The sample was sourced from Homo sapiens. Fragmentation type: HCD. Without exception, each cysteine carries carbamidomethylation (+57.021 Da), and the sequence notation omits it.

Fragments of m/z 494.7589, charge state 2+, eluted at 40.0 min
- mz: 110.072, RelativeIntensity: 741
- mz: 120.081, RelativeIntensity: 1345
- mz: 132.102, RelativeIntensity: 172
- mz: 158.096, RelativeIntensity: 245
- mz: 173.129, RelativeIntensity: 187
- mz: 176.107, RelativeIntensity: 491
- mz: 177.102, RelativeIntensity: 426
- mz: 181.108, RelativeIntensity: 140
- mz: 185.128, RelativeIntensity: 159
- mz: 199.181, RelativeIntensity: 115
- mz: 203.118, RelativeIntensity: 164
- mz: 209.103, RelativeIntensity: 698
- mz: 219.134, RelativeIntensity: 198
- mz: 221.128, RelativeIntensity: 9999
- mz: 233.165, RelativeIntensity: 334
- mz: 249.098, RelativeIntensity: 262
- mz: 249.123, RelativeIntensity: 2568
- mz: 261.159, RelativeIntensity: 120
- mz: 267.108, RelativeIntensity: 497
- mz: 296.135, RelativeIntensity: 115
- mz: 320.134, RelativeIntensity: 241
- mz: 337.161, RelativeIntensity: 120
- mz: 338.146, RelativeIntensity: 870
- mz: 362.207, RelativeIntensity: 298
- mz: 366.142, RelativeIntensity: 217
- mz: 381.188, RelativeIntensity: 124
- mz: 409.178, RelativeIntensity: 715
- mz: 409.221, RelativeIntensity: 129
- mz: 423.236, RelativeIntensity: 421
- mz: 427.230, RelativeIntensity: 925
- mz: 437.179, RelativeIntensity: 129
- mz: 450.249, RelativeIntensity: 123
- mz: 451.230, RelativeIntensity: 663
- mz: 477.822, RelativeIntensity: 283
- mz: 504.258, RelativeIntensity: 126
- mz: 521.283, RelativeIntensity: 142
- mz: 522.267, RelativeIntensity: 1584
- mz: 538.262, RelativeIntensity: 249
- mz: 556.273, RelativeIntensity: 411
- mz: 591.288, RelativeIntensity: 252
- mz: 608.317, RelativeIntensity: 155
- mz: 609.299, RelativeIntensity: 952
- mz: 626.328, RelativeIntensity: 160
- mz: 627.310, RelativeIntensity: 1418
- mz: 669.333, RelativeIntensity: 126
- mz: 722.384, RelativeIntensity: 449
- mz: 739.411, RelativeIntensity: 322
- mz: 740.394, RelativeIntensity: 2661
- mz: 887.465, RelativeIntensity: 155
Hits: {"TFLAQ[+0.9840]HASL": 0.99}
Molecular formula: C45H69N11O14 | Theoretical neutral mass: 987.5025 Da | Precursor error: +0.7 ppm | Species: Homo sapiens | Neutral mass: 987.503 Da | Order not shown by the fragments: H6-A7
Assignments: [(110.072, "imm. H"), (120.081, "imm. F"), (132.102, "y1"), (181.108, "internal HA-CO"), (185.128, "internal LA"), (209.103, "internal HA"), (219.134, "y2"), (221.128, "a2"), (233.165, "internal FL-CO"), (249.123, "b2"), (261.159, "internal FL"), (267.108, "internal Q[+0.9840]H"), (296.135, "internal HAS"), (338.146, "internal AQ[+0.9840]H"), (362.207, "b3"), (409.221, "y4-H2O"), (427.230, "y4"), (451.230, "internal LAQ[+0.9840]H"), (538.262, "y5-H2O"), (556.273, "y5"), (609.299, "y6-H2O"), (627.310, "y6"), (722.384, "y7-H2O"), (740.394, "y7"), (887.465, "y8")]